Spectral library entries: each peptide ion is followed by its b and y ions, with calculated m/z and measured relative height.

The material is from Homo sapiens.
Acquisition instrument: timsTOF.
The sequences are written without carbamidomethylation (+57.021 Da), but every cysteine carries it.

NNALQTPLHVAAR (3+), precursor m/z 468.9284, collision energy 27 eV
229.093 : 32 b2
300.130 : 62 b3
317.193 : 46 y3
333.706 : 54 y6++
382.232 : 48 y7++
413.214 : 24 b4
416.262 : 41 y4
432.756 : 71 y8++
496.785 : 64 y9++
541.273 : 26 b5
553.320 : 100 y5
553.327 : 75 y10++
580.315 : 44 b11++
588.846 : 77 y11++
642.321 : 48 b6
666.405 : 34 y6
763.457 : 68 y7
864.505 : 59 y8
992.564 : 24 y9

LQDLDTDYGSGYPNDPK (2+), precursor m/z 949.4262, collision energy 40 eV
242.150 : 46 b2
244.166 : 41 y2
357.177 : 61 b3
359.193 : 30 y3
470.261 : 77 b4
473.235 : 21 y4
570.288 : 100 y5
585.288 : 17 b5
686.336 : 44 b6
733.352 : 27 y6
790.373 : 11 y7
801.362 : 13 b7
877.405 : 43 y8
934.427 : 17 y9
964.426 : 68 b8
1021.447 : 20 b9
1097.490 : 13 y10
1108.479 : 45 b10
1165.501 : 18 b11
1212.517 : 13 y11
1313.564 : 18 y12
1328.564 : 30 b12
1428.591 : 19 y13
1539.660 : 14 b14
1541.675 : 26 y14
1654.687 : 17 b15
1656.702 : 25 y15

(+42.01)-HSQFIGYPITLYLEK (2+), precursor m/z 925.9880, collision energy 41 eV
276.155 : 60 y2
389.239 : 41 y3
395.167 : 81 b3
542.236 : 45 b4
655.320 : 63 b5
665.387 : 56 y5
712.341 : 76 b6
766.435 : 100 y6
875.405 : 55 b7
976.571 : 61 y8
1085.542 : 84 b9
1299.673 : 58 b11
1309.740 : 39 y11
1456.809 : 55 y12

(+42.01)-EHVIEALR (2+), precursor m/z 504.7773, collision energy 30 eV
288.203 : 27 y2
309.119 : 23 b2
359.240 : 28 y3
408.188 : 25 b3
488.283 : 40 y4
521.272 : 11 b4
601.367 : 83 y5
700.435 : 100 y6
837.494 : 17 y7

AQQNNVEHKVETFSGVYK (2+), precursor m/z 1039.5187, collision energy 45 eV
553.298 : 25 y5
556.247 : 100 b5
784.358 : 56 b7
930.457 : 45 y8
1277.623 : 84 b11
1294.679 : 49 y11

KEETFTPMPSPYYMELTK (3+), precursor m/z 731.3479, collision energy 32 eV
361.245 : 33 y3
387.187 : 11 b3
417.206 : 32 b7++
482.726 : 22 b8++
488.235 : 34 b4
490.287 : 7 y4
522.757 : 100 y8++
531.252 : 12 b9++
566.273 : 28 y9++
574.768 : 14 b10++
614.800 : 90 y10++
621.328 : 57 y5
623.295 : 19 b11++
635.304 : 17 b5
680.320 : 33 y11++
728.846 : 45 y12++
736.351 : 31 b6
779.370 : 28 y13++
784.391 : 29 y6
786.358 : 22 b13++
833.404 : 17 b7
947.454 : 19 y7
964.444 : 75 b8
1044.507 : 31 y8
1131.539 : 17 y9
1148.529 : 11 b10
1228.592 : 19 y10
1359.632 : 17 y11
1408.645 : 12 b12

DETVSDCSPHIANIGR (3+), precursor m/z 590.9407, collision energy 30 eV
245.077 : 35 b2
346.124 : 30 b3
390.727 : 41 y7++
439.254 : 51 y8++
459.267 : 20 y4
530.305 : 16 y5
562.785 : 83 y10++
620.299 : 21 y11++
643.389 : 49 y6
663.815 : 100 y12++
713.349 : 61 y13++
763.873 : 90 y14++
770.341 : 19 b14++
780.448 : 46 y7
877.500 : 83 y8
964.532 : 43 y9
1124.563 : 32 y10
1326.622 : 19 y12